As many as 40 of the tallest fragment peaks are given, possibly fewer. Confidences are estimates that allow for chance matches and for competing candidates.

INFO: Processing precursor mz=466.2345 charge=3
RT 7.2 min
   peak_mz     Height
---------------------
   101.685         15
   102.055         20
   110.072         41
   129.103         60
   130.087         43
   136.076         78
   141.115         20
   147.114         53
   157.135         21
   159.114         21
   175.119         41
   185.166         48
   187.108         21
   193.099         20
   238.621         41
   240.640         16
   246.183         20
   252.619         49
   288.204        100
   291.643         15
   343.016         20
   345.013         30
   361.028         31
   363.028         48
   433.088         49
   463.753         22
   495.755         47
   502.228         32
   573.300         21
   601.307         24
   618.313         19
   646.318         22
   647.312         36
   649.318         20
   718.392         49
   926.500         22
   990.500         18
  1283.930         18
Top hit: VSGYPM[+15.9949]KENEVK
How sure: 0.99
Monoisotopic mass: 1395.6704 Da | Precursor error: +8.0 ppm | Share of listed intensity explained: 36% | Bonds covered: 6 of 11 | Species: Saccharomyces cerevisiae | Measured neutral mass: 1395.682 Da
Ions assigned:
102.055: immonium E
129.103: y1-H2O
130.087: y1-NH3
136.076: immonium Y
147.114: y1
159.114: a2
187.108: b2
246.183: y2
463.753: y8-CH4SO^2
495.755: y8^2
618.313: y5
649.318: y11^2
926.500: y8-CH4SO
990.500: y8

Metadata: Species of origin: Saccharomyces cerevisiae. Sample details: material: mitochondria; genotype: fmp40 deletion; method: Orbitrap Exploris 480, DDA positive mode. The sample was digested using trypsin. Method used for fragmentation: HCD.